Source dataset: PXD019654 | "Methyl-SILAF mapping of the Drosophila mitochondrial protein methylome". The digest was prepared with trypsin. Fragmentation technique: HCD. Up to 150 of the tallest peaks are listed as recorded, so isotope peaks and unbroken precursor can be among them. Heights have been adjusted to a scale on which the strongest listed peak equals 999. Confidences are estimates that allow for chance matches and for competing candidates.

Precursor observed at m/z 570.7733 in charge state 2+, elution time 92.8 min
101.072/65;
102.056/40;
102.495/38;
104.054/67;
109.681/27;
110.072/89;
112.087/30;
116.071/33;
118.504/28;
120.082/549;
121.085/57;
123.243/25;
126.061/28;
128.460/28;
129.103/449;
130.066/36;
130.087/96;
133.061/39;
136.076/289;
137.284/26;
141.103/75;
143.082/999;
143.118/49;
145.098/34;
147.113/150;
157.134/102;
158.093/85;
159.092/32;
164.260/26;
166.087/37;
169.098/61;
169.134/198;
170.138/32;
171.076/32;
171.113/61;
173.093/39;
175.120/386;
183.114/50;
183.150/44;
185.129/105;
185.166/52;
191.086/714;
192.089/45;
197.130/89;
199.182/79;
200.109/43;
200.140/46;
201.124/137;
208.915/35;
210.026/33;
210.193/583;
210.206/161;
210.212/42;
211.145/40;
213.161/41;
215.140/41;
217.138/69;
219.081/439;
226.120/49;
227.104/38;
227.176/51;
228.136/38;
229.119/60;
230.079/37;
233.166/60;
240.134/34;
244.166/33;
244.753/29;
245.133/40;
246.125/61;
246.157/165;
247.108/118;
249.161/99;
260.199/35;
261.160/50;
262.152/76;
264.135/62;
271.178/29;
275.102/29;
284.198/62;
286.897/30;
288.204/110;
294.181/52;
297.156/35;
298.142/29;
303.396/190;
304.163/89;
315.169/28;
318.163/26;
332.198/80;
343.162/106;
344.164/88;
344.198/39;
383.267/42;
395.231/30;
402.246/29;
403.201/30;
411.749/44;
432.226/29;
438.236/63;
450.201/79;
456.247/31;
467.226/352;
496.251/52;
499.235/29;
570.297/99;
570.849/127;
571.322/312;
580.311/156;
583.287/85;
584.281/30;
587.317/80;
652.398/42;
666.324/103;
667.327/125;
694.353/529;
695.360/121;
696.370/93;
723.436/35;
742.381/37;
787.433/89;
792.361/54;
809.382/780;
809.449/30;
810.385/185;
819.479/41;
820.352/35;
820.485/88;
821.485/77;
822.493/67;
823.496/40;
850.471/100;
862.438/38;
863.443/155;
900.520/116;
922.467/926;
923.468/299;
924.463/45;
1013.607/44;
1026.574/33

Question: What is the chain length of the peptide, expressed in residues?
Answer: Its length is 9 residues.

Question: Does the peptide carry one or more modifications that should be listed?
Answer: No, none to report.

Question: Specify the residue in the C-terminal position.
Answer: Residue: arginine (R).

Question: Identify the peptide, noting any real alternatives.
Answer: SMLDNIYER, secure, 99%

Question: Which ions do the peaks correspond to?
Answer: 922.467 -> y7; 809.382 -> y6; 191.086 -> a2; 694.353 -> y5; 219.081 -> b2; 175.120 -> y1; 467.226 -> y3; 923.468 -> y7+i; 136.076 -> Imm-Y; 810.385 -> y6+i; 580.311 -> y4; 695.360 -> y5+i; 343.162 -> internal LDN; 696.370 -> y5+2i; 304.163 -> y2; 158.093 -> y1-NH3; 450.201 -> y3-NH3; 104.054 -> Imm-M; 792.361 -> y6-NH3; 924.463 -> y7+2i; 192.089 -> a2+i; 102.056 -> Imm-E; 820.352 -> b7-NH3; 456.247 -> internal LDNI; 112.087 -> Imm-R-NH3

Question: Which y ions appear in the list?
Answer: y1, y2, y3, y4, y5, y6 and y7.

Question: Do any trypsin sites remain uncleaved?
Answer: None.

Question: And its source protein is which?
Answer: Transmembrane GTPase Marf (Marf, Q7YU24), residues 414 to 422 (shared; other genes: 1).